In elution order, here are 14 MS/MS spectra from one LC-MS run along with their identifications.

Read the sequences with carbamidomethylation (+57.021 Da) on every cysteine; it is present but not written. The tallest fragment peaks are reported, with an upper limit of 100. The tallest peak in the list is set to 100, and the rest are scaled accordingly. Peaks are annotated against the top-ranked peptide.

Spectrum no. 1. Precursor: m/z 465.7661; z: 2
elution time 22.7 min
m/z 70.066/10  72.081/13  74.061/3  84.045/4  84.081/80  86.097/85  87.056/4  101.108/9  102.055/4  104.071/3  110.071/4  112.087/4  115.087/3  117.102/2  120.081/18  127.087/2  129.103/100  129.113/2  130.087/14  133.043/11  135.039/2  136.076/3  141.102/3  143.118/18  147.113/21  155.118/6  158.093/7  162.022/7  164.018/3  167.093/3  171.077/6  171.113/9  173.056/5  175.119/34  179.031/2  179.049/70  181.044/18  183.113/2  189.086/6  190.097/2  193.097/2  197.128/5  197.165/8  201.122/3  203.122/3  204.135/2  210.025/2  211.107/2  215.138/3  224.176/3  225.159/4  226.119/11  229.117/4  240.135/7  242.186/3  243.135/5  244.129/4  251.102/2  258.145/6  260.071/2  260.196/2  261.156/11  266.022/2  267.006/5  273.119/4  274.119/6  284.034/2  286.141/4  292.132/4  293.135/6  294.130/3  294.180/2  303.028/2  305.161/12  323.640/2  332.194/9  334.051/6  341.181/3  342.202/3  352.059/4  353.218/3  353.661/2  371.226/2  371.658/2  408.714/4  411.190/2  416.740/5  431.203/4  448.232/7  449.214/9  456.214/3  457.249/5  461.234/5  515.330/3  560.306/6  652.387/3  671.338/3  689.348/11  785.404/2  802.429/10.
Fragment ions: 72.081 (immonium V), 84.045 (immonium E-18), 84.081 (immonium K-17), 86.097 (immonium L/I), 87.056 (immonium N), 101.108 (a1), 102.055 (immonium E), 129.103 (y1-18), 130.087 (y1-17), 147.113 (y1), 224.176 (b2-18), 225.159 (b2-17), 242.186 (b2), 244.129 (y2-17), 261.156 (y2), 332.194 (y3), 342.202 (internal LEV), 353.218 (b3-18), 371.226 (b3), 457.249 (precursor-17^2+), 461.234 (y4), 560.306 (y5), 671.338 (y6-18), 689.348 (y6), 785.404 (y7-17), 802.429 (y7)
Match: KLEVEANK
P(correct): 0.99
Modified residues: none
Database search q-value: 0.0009
Measured neutral mass: 929.518 Da

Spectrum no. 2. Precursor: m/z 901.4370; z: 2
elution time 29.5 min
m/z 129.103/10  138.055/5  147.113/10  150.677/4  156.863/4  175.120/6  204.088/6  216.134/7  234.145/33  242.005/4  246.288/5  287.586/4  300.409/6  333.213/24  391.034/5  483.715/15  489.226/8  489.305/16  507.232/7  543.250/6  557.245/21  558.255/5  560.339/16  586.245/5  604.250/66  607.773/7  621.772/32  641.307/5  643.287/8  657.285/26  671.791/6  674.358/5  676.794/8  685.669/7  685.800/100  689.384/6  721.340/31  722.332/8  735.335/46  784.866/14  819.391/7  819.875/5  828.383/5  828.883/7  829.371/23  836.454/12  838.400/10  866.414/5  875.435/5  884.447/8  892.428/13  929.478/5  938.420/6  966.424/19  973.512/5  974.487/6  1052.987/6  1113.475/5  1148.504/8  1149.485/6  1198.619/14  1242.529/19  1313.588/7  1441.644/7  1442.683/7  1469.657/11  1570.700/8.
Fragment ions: 129.103 (y1-18), 147.113 (y1), 216.134 (y2-18), 234.145 (y2), 333.213 (y3), 483.715 (b8^2+), 489.226 (b4), 489.305 (y5), 557.245 (b9^2+), 560.339 (y6), 586.245 (b5-18), 604.250 (b5), 621.772 (b10^2+), 657.285 (b11^2+), 676.794 (b12-18^2+), 685.800 (b12^2+), 689.384 (y7), 735.335 (b13^2+), 784.866 (b14^2+), 819.391 (b15-18^2+), 819.875 (b15-17^2+), 828.383 (b15^2+), 828.883 (b15^2+ 13C), 829.371 (b7), 836.454 (y8), 892.428 (precursor-18^2+), 938.420 (a8), 966.424 (b8), 973.512 (y9), 1113.475 (b9), 1198.619 (y11), 1242.529 (b10), 1313.588 (b11), 1469.657 (b13)
Match: ATCRDPQHFEAGVVSK
P(correct): 0.99
Modified residues: only the fixed ones
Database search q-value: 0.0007
Measured neutral mass: 1800.859 Da

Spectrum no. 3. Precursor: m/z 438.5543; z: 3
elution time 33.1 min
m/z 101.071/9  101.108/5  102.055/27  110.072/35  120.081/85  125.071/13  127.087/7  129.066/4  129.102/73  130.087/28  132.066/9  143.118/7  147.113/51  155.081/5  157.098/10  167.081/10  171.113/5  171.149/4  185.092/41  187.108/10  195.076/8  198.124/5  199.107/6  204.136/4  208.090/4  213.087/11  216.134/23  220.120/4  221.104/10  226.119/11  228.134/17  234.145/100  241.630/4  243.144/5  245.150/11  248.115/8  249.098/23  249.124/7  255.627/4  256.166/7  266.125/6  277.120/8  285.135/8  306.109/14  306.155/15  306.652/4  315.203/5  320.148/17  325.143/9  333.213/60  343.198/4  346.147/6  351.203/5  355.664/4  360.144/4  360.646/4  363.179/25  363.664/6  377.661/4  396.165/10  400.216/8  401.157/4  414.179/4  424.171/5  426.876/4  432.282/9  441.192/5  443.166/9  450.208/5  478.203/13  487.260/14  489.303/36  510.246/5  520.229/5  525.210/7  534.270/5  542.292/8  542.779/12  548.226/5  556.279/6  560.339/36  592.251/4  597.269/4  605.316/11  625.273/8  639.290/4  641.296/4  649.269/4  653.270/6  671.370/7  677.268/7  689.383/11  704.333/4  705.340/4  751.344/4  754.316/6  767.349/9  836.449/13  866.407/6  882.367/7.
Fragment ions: 101.071 (immonium Q), 101.108 (immonium K), 102.055 (immonium E), 110.072 (immonium H), 120.081 (immonium F), 129.066 (internal AG), 129.102 (y1-18), 130.087 (y1-17), 147.113 (y1), 157.098 (internal GV), 185.092 (a2), 187.108 (internal VS), 195.076 (b2-18), 198.124 (internal PQ-28), 213.087 (b2), 216.134 (y2-18), 226.119 (internal PQ), 228.134 (internal AGV), 234.145 (y2), 249.124 (internal FE-28), 256.166 (internal GVV), 266.125 (internal QH), 277.120 (internal FE), 285.135 (internal HF), 315.203 (y3-18), 333.213 (y3), 343.198 (internal GVVS), 363.179 (internal PQH), 377.661 (b6^2+), 396.165 (internal HFE-18), 414.179 (internal HFE), 432.282 (y4), 450.208 (a4), 478.203 (b4), 487.260 (y9^2+), 489.303 (y5), 510.246 (internal PQHF), 542.779 (y10-17^2+), 560.339 (y6), 625.273 (b5), 639.290 (internal PQHFE), 671.370 (y7-18), 689.383 (y7), 754.316 (b6), 836.449 (y8), 882.367 (b8)
Match: DPQHFEAGVVSK
P(correct): 0.99
Modified residues: none
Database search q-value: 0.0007
Measured neutral mass: 1312.641 Da

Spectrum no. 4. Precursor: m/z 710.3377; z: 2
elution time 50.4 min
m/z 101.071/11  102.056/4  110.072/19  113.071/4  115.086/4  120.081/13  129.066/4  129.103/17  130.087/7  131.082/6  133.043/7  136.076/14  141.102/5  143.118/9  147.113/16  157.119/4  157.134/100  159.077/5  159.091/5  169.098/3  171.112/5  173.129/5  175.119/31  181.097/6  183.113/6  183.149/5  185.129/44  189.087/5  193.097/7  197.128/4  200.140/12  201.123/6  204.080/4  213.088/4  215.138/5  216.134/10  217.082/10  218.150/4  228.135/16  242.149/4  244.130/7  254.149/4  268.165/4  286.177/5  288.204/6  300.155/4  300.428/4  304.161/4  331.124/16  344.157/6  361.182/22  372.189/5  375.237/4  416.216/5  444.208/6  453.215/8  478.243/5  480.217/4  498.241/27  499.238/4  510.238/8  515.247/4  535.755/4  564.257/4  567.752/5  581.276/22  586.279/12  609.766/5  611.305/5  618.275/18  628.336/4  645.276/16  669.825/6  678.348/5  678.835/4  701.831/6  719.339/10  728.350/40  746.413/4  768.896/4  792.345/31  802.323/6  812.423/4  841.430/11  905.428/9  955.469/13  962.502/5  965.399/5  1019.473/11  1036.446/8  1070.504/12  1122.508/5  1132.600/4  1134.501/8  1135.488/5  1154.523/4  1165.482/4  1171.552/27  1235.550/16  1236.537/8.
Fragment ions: 102.056 (immonium E), 110.072 (immonium H), 120.081 (immonium F), 157.134 (a2), 175.119 (y1), 185.129 (b2), 189.087 (internal TD-28), 197.128 (internal IT-18), 200.140 (internal NL-28), 215.138 (internal IT), 217.082 (internal TD), 228.135 (internal NL), 268.165 (b3-18), 286.177 (b3), 304.161 (y2), 331.124 (internal TDN), 344.157 (y3-17), 361.182 (y3), 444.208 (y7-18^2+), 453.215 (y7^2+), 478.243 (y8-64^2+), 498.241 (y4), 510.238 (y8^2+), 515.247 (b5), 535.755 (y9-64^2+), 567.752 (y9^2+), 581.276 (y5-64), 586.279 (y10-64^2+), 609.766 (y10-17^2+), 611.305 (b6-17), 618.275 (y10^2+), 628.336 (b6), 645.276 (y5), 701.831 (precursor-17^2+), 728.350 (y6-64), 792.345 (y6), 841.430 (y7-64), 905.428 (y7), 955.469 (y8-64), 1019.473 (y8), 1070.504 (y9-64), 1134.501 (y9), 1171.552 (y10-64), 1235.550 (y10)
Match: AITDNLFM(ox)HGER
P(correct): 0.99
Modified residues: oxidation on M8
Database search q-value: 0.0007
Measured neutral mass: 1418.661 Da

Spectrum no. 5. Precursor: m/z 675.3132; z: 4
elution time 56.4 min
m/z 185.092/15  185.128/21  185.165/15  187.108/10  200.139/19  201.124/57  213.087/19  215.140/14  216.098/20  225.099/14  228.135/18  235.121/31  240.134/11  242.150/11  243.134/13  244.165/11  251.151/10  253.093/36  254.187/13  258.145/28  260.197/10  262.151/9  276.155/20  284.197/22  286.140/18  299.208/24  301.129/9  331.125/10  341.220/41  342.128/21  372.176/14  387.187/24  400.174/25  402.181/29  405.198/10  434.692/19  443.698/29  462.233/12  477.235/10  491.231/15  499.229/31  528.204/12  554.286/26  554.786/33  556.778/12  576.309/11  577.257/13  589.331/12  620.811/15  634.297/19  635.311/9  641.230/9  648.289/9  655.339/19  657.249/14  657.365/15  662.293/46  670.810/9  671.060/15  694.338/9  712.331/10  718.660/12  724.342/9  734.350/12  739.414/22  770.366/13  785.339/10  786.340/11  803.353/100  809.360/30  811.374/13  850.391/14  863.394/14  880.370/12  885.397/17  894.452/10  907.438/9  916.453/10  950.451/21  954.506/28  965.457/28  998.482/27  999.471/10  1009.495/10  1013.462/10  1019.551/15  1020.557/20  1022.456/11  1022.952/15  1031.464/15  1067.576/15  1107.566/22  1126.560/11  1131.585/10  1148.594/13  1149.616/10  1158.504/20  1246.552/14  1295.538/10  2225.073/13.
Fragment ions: 225.099 (a2), 253.093 (b2), 258.145 (y2-18), 276.155 (y2), 372.176 (internal IEE), 387.187 (y3-18), 400.174 (b6^2+), 405.198 (y3), 434.692 (b7-18^2+), 443.698 (b7^2+), 491.231 (b8-18^2+), 499.229 (b4), 556.778 (b9^2+), 620.811 (b10^2+), 634.297 (a5), 648.289 (y10^2+), 655.339 (y5), 662.293 (b5), 670.810 (precursor-18^4+), 671.060 (precursor-17^4+), 770.366 (y6), 785.339 (y12-17^2+), 850.391 (y13^2+), 885.397 (y7), 907.438 (b14^2+), 950.451 (y15^2+), 998.482 (y8), 999.471 (b8), 1013.462 (b16-18^2+), 1022.456 (b16^2+), 1022.952 (b16^2+ 13C), 1158.504 (y9)
Match: HDFVYHSIIQYHCIDDHIEEK
P(correct): 0.99
Modified residues: only the fixed ones
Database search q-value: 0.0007
Measured neutral mass: 2697.224 Da

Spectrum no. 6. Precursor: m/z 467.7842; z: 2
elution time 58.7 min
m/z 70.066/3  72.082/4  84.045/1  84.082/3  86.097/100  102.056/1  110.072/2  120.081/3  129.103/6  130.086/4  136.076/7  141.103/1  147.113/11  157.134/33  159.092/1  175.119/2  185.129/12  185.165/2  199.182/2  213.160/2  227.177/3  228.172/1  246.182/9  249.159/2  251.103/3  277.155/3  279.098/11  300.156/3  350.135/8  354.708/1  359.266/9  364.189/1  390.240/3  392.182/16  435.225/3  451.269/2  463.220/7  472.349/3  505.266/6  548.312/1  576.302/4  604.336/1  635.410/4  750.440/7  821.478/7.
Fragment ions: 72.082 (immonium V), 84.082 (immonium K-17), 86.097 (immonium L/I), 129.103 (y1-18), 130.086 (y1-17), 136.076 (immonium Y), 147.113 (y1), 157.134 (a2), 185.129 (b2), 185.165 (internal LV-28), 199.182 (internal IL-28), 213.160 (internal LV), 227.177 (internal IL), 228.172 (y2-18), 246.182 (y2), 249.159 (internal YI-28), 251.103 (internal DY-28), 277.155 (internal YI), 279.098 (internal DY), 300.156 (b3), 350.135 (internal ADY), 359.266 (y3), 390.240 (internal YIL), 392.182 (internal DYI), 435.225 (a4), 463.220 (b4), 472.349 (y4), 505.266 (internal DYIL), 548.312 (a5), 576.302 (b5), 635.410 (y5), 750.440 (y6), 821.478 (y7)
Match: LADYILVK
P(correct): 0.99
Modified residues: none
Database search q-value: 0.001
Measured neutral mass: 933.554 Da

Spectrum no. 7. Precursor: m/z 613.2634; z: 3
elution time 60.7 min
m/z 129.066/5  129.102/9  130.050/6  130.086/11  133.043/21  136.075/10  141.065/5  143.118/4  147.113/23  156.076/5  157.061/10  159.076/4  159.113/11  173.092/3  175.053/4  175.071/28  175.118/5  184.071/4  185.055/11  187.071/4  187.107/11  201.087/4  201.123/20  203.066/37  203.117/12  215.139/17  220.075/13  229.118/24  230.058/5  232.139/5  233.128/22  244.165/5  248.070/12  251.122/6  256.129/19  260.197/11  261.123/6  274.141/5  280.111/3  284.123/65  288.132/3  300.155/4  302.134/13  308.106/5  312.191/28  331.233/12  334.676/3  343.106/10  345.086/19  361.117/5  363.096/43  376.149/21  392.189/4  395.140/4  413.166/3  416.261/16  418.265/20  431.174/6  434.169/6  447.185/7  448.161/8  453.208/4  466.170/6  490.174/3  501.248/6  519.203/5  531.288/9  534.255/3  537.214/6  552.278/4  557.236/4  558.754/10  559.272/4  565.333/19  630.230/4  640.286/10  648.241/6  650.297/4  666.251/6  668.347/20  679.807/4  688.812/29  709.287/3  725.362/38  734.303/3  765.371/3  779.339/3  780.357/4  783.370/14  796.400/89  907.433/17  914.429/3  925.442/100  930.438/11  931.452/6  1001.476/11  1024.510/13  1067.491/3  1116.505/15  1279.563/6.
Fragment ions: 133.043 (a1), 136.075 (immonium Y), 175.118 (y1), 220.075 (a2), 230.058 (b2-18), 232.139 (y2), 248.070 (b2), 284.123 (internal SDV-18), 300.155 (internal DAL), 302.134 (internal SDV), 334.676 (y6^2+), 345.086 (b3-18), 363.096 (b3), 376.149 (internal PYD), 392.189 (y7^2+), 416.261 (y4), 447.185 (internal PYDA), 501.248 (y9^2+), 531.288 (y5), 558.754 (y10^2+), 640.286 (y11^2+), 668.347 (y6), 679.807 (y12-18^2+), 688.812 (y12^2+), 765.371 (y7-18), 783.370 (y7), 930.438 (y8), 1001.476 (y9), 1116.505 (y10), 1279.563 (y11)
Match: CSDVPYDAFDHDALGR
P(correct): 0.99
Modified residues: only the fixed ones
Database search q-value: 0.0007
Measured neutral mass: 1836.768 Da

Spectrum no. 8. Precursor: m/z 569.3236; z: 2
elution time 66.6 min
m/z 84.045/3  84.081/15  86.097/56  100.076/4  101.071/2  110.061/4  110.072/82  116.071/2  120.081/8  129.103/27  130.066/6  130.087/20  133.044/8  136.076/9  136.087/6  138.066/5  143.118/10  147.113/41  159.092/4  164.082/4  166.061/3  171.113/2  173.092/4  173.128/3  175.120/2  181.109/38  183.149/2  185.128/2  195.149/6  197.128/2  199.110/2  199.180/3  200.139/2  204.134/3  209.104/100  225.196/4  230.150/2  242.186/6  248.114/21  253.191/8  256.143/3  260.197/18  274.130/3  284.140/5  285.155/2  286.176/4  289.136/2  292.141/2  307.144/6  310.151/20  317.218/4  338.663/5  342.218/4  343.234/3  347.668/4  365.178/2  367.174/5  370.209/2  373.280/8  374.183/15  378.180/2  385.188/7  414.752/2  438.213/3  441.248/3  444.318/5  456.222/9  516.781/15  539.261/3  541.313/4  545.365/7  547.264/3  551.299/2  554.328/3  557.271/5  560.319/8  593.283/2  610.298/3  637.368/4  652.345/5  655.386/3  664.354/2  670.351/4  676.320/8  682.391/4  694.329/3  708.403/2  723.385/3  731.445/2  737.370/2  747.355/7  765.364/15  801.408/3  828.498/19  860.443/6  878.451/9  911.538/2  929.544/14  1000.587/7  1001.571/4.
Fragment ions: 84.081 (immonium K-17), 86.097 (immonium L/I), 110.072 (immonium H), 129.103 (y1-18), 130.087 (y1-17), 147.113 (y1), 159.092 (immonium W), 171.113 (internal TP-28), 173.092 (internal AT), 181.109 (a2), 185.128 (internal AL), 199.110 (internal TP), 209.104 (b2), 242.186 (y2-18), 256.143 (internal PW-28), 260.197 (y2), 284.140 (internal PW), 286.176 (internal TAL), 292.141 (b3-18), 310.151 (b3), 338.663 (b6-18^2+), 347.668 (b6^2+), 367.174 (internal TPW-18), 373.280 (y3), 374.183 (b7-18^2+), 385.188 (internal TPW), 414.752 (y7^2+), 444.318 (y4), 456.222 (internal ATPW), 545.365 (y5), 560.319 (precursor-18^2+), 593.283 (b5), 676.320 (b6-18), 682.391 (internal PWTALL), 694.329 (b6), 731.445 (y6), 737.370 (a7), 747.355 (b7-18), 765.364 (b7), 828.498 (y7), 860.443 (b8-18), 878.451 (b8), 911.538 (y8-18), 929.544 (y8), 1000.587 (y9)
Match: HATPWTALLK
P(correct): 0.99
Modified residues: none
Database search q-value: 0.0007
Measured neutral mass: 1136.633 Da

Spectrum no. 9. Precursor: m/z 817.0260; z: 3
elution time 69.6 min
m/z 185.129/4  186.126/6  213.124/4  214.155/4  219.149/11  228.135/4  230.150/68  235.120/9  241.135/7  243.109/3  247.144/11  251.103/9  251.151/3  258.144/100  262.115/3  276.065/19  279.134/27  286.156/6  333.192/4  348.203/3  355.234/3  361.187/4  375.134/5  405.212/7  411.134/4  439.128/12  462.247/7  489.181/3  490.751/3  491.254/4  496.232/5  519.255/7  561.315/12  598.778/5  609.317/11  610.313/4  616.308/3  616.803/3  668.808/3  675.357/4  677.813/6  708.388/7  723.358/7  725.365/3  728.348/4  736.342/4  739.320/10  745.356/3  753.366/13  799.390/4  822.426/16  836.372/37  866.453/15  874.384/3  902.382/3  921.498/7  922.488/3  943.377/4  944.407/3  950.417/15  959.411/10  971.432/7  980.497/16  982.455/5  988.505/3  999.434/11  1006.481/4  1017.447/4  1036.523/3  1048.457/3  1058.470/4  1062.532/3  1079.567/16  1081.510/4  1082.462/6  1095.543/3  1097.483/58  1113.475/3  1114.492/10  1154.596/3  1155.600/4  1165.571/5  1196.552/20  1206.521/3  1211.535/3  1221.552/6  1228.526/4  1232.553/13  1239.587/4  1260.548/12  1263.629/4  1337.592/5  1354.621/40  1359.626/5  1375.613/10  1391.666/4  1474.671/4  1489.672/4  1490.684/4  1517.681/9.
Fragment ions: 286.156 (b2), 333.192 (y2), 728.348 (y6), 799.390 (y7), 943.377 (b7), 944.407 (y16^2+), 959.411 (y8), 1058.470 (y9), 1082.462 (y18^2+), 1221.552 (y10), 1228.526 (b10), 1391.666 (y12), 1489.672 (y13-17), 1490.684 (b12)
Match: WVFEDEHDGIYVCASNGHWK
P(correct): 0.90
Modified residues: only the fixed ones
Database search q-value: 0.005
Measured neutral mass: 2448.056 Da

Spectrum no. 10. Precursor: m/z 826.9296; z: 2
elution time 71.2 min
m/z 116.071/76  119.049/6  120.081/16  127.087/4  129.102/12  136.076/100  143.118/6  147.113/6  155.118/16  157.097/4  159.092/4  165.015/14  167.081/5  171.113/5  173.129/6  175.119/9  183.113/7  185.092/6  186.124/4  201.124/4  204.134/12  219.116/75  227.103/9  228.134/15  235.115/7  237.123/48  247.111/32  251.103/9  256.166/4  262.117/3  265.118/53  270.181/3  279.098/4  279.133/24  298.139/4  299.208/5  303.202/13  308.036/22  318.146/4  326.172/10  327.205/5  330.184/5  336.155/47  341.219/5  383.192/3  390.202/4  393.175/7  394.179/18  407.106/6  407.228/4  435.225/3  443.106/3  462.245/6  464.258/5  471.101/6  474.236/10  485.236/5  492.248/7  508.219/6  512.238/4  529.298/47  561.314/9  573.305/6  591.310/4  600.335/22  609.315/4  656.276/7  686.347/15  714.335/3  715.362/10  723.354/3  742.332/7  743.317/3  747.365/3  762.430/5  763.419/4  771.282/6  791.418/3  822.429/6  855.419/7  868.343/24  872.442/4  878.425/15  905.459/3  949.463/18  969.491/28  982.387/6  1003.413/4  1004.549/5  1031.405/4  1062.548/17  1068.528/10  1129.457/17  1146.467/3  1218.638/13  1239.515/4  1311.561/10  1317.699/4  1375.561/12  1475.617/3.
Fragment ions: 129.102 (y1-18), 136.076 (immonium Y), 143.118 (internal AV-28), 147.113 (y1), 157.097 (internal VG), 171.113 (internal AV), 186.124 (y2-18), 204.134 (y2), 227.103 (internal PE), 228.134 (internal AVG), 237.123 (a2), 247.111 (b2-18), 251.103 (internal YD-28), 256.166 (internal VGV), 265.118 (b2), 270.181 (internal GVL), 279.098 (internal YD), 298.139 (internal APE), 303.202 (y3), 318.146 (b3-18), 326.172 (internal PEV), 327.205 (internal AVGV), 336.155 (b3), 341.219 (internal GVLA), 383.192 (internal PEVG), 407.228 (a4), 435.225 (b4), 474.236 (b5-18), 492.248 (b5), 529.298 (y5), 573.305 (b6-18), 591.310 (b6), 600.335 (y6), 715.362 (y7), 878.425 (y8), 949.463 (y9), 1062.548 (y10), 1218.638 (y12), 1317.699 (y13)
Match: TYAVGVLAYDAPEVGK
P(correct): 0.99
Modified residues: none
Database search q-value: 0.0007
Measured neutral mass: 1651.845 Da

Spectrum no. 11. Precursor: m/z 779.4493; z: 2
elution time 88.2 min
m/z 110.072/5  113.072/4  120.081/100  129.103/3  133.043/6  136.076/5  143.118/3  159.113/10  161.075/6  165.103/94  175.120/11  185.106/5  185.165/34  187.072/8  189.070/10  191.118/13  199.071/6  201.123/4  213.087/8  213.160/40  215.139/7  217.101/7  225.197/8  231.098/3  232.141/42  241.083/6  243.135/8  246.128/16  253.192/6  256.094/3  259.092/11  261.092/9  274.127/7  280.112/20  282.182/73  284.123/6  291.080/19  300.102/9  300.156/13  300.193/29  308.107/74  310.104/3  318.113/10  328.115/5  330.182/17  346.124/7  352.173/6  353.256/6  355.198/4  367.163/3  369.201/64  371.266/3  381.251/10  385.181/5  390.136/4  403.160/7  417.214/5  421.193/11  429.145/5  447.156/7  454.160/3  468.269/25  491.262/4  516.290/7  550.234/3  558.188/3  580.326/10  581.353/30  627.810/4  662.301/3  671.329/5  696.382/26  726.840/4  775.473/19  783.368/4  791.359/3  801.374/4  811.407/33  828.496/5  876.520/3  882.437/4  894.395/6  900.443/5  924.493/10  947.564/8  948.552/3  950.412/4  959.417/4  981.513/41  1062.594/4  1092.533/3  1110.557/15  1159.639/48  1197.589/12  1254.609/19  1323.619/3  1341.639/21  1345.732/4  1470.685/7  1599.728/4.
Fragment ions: 120.081 (immonium F), 129.103 (y1-18), 185.165 (a2), 213.160 (b2), 282.182 (b3-18), 284.123 (internal PDA), 300.193 (b3), 381.251 (b4-18), 417.214 (internal ATPF), 580.326 (y11^2+), 775.473 (y7), 876.520 (y8), 947.564 (y9), 1062.594 (y10), 1159.639 (y11), 1345.732 (y13)
Match: VLSVPDATPFTAVLK
P(correct): 0.99
Modified residues: none
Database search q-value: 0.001
Measured neutral mass: 1556.884 Da

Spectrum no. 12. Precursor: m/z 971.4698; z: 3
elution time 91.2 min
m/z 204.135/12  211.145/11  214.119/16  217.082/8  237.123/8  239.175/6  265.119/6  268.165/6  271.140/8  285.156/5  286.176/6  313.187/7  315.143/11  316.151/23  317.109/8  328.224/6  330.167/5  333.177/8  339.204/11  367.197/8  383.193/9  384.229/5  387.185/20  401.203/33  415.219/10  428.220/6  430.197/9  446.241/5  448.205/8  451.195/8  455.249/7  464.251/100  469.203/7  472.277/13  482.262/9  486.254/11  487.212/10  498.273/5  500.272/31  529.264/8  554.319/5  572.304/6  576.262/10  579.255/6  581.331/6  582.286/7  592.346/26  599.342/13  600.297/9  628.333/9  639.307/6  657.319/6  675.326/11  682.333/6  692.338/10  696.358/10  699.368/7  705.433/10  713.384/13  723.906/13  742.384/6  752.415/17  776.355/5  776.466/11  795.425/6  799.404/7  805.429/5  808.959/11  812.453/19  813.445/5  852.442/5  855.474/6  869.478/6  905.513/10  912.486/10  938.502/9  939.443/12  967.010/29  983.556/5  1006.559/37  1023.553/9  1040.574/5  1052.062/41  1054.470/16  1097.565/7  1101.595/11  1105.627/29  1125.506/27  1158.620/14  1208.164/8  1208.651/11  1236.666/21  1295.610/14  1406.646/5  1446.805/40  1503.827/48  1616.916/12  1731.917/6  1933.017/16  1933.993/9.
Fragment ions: 237.123 (a2), 265.119 (b2), 316.151 (y3-17), 333.177 (y3), 430.197 (y4-18), 448.205 (y4), 451.195 (b3), 576.262 (y5), 579.255 (b4), 639.307 (y12-18^2+), 657.319 (y6-18), 675.326 (y6), 692.338 (b5), 805.429 (b6), 939.443 (y8), 1054.470 (y9), 1125.506 (y10), 1295.610 (y12), 1406.646 (y13-17)
Match: TYWQLLSGSDPLQQGIADYTVQDGEK
P(correct): 0.99
Modified residues: none
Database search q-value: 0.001
Measured neutral mass: 2911.388 Da

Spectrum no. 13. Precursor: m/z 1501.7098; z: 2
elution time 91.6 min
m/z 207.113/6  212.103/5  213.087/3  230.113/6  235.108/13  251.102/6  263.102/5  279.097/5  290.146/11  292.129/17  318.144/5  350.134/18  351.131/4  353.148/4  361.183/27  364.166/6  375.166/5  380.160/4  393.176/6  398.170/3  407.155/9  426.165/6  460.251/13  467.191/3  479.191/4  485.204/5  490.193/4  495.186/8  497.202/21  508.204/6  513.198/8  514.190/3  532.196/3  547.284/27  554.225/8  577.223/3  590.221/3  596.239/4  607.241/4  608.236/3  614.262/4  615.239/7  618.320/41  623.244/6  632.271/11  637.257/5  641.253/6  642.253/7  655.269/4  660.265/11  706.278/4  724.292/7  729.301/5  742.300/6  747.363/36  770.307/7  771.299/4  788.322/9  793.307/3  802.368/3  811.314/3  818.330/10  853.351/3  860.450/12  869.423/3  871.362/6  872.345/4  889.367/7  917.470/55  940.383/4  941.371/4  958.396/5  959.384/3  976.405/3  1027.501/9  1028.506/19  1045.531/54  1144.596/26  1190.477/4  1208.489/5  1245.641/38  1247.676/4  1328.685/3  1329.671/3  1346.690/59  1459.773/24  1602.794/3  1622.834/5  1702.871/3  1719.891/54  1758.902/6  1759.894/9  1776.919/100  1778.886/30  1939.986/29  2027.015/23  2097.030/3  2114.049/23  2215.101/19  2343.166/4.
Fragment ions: 207.113 (a2), 212.103 (internal QT-18), 230.113 (internal QT), 235.108 (b2), 251.102 (internal SY), 263.102 (internal FD), 279.097 (internal DY), 290.146 (y2), 292.129 (internal YQ), 318.144 (internal YGP), 350.134 (internal SFD), 361.183 (y3), 364.166 (b3-18), 375.166 (internal YQT-18), 393.176 (internal YQT), 407.155 (internal DYQ), 426.165 (internal FDY), 460.251 (y4), 479.191 (b4-18), 497.202 (b4), 508.204 (internal DYQT), 513.198 (internal SFDY), 547.284 (y5), 554.225 (internal FDYQ), 618.320 (y6), 632.271 (a5), 642.253 (b5-18), 660.265 (b5), 747.363 (y7), 770.307 (b6-18), 771.299 (b6-17), 788.322 (b6), 860.450 (y8), 871.362 (b7-18), 872.345 (b7-17), 889.367 (b7), 917.470 (y9), 958.396 (b8-18), 959.384 (b8-17), 976.405 (b8), 1028.506 (y10-17), 1045.531 (y10), 1144.596 (y11), 1208.489 (b10-18), 1245.641 (y12), 1328.685 (y13-18), 1329.671 (y13-17), 1346.690 (y13), 1459.773 (y14), 1622.834 (y15), 1702.871 (y16-17), 1719.891 (y16), 1758.902 (y17-18), 1759.894 (y17-17), 1776.919 (y17), 1939.986 (y18), 2027.015 (y19), 2097.030 (y20-17), 2114.049 (y20), 2215.101 (y21), 2343.166 (y22)
Match: FSFDYQTSSYGPYLTTVQGLEASVADR
P(correct): 0.99
Modified residues: none
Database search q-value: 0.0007
Measured neutral mass: 3001.405 Da

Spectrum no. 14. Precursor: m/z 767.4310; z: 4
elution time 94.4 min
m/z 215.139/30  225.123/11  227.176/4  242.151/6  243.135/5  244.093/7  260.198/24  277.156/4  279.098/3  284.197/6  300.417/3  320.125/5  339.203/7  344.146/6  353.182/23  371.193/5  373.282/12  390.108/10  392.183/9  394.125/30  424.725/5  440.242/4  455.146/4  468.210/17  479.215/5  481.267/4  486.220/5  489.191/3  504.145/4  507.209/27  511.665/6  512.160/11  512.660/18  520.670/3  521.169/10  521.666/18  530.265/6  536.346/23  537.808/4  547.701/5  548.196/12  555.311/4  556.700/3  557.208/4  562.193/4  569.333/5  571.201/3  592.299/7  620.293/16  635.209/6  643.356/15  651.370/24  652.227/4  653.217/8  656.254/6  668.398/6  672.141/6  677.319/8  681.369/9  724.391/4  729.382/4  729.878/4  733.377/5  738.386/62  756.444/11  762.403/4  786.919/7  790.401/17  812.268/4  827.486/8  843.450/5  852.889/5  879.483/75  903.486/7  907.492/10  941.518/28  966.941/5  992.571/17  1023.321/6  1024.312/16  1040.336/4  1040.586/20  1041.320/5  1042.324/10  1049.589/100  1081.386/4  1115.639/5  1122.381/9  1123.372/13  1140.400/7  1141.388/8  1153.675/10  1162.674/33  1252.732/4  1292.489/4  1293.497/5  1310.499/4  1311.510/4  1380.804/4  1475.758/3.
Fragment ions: 339.203 (internal PLQ), 424.725 (b7^2+), 481.267 (b8^2+), 530.265 (y5), 537.808 (b9^2+), 643.356 (y6), 681.369 (b12^2+), 729.382 (b13-18^2+), 729.878 (b13-17^2+), 738.386 (b13^2+), 756.444 (y7), 786.919 (b14^2+), 827.486 (y8), 843.450 (b15^2+), 907.492 (b16^2+), 941.518 (y9), 1040.586 (y10), 1153.675 (y11), 1252.732 (y12), 1380.804 (y13), 1475.758 (b13)
Match: HAFEIIHLLTGENPLQVLVNAIINSGPR picked at isotope +1
P(correct): 0.90
Modified residues: none
Measured neutral mass: 3065.695 Da (M+1 peak)

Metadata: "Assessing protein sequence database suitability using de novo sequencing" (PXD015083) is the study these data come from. Sample details: organism: Leucoraja erinacea (little skate); material: ampullae of Lorenzini hydrogel; extract: tryptic digest, MCX solid phase extraction. enzyme=trypsin. Fragmentation used: HCD.